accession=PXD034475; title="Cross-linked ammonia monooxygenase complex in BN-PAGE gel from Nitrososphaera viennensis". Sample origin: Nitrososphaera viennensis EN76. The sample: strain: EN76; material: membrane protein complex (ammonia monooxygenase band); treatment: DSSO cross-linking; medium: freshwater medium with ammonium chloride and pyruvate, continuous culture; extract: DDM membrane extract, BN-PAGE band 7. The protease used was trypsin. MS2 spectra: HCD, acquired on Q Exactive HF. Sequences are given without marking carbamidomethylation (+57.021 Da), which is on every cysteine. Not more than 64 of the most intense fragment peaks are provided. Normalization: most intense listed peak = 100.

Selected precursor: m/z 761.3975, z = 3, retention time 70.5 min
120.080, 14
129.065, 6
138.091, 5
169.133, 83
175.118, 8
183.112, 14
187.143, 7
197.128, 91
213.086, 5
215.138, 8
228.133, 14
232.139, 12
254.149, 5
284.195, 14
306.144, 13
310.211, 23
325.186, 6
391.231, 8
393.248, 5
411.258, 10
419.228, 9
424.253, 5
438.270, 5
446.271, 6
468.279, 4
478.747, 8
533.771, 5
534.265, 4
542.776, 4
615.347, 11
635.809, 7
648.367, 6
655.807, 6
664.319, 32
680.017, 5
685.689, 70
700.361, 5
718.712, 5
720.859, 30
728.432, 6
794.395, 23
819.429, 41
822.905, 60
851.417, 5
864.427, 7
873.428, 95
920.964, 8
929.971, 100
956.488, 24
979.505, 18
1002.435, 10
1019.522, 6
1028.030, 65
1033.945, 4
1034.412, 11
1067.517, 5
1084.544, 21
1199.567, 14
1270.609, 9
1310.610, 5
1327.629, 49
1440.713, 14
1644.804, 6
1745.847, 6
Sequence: GAVPVITGFIGADQHGNTTTIGR
Certainty: high, 99%
Mods: none
Error: -4.7 ppm
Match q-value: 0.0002
Protein: Aspartokinase (thrA, A0A060HPC4)
Location: 188-210
Species: Nitrososphaera viennensis
Neutral mass: 2281.171 Da
Interpreted peaks: 120.080 (immonium F), 129.065 (b2), 169.133 (int(VP-CO)), 175.118 (y1), 187.143 (int(IT-CO)), 197.128 (int(VP)), 215.138 (int(IT)), 228.133 (b3), 232.139 (y2), 306.144 (int(TGF)), 310.211 (int(PVI)), 325.186 (b4), 411.258 (int(PVIT)), 419.228 (int(ITGF)), 424.253 (b5), 446.271 (y4), 468.279 (int(PVITG)), 478.747 (y9++), 533.771 (y10-H2O++), 534.265 (y10-NH3++), 542.776 (y10++), 615.347 (int(PVITGF)), 635.809 (y12++), 648.367 (y6), 655.807 (y13-NH3++), 664.319 (y13++), 685.689 (y20+++), 718.712 (y21+++), 720.859 (y14++), 794.395 (y15++), 819.429 (y8), 822.905 (y16++), 864.427 (y17-H2O++), 873.428 (y17++), 920.964 (y18-H2O++), 929.971 (y18++), 956.488 (y9), 979.505 (y19++), 1019.522 (y20-NH3++), 1028.030 (y20++), 1067.517 (y10-NH3), 1084.544 (y10), 1199.567 (y11), 1270.609 (y12), 1310.610 (y13-NH3), 1327.629 (y13), 1440.713 (y14), 1644.804 (y16), 1745.847 (y17)